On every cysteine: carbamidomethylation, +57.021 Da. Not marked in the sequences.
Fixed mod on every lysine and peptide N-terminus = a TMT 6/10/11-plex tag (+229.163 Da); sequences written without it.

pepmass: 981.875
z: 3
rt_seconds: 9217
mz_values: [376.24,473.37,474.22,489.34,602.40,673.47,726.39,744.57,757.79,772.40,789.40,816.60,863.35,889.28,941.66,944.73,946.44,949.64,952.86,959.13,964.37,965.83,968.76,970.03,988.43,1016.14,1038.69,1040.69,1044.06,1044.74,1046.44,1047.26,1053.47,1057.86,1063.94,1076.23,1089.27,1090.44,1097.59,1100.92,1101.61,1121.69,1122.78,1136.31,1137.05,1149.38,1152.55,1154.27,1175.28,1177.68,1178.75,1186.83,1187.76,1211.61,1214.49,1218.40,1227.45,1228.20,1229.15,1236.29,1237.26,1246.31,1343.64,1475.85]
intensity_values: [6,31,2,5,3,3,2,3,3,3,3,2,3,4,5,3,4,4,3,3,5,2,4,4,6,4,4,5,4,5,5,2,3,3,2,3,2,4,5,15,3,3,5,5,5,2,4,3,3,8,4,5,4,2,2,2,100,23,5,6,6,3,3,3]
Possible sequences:
1) ASLDSMLGGLEQELQDLGIATVPK (confidence 0.60)
Observed mass: 2942.603 Da
Peaks accounted for: 376.24 y(1) | 473.37 y(2) | 474.22 y(2)+i | 673.47 y(4) | 744.57 y(5) | 1044.06 b(18)²⁺ | 1100.92 b(19)²⁺ | 1227.45 b(22)-H2O²⁺

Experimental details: Biological source: Homo sapiens. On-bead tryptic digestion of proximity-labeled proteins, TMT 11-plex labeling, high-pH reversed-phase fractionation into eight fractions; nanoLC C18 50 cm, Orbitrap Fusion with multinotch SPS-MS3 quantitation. Digestion was done with trypsin. Mass spectrometer: Orbitrap Fusion. Fragmentation method: CID. MS2 resolution: low (0.5 m/z tolerance).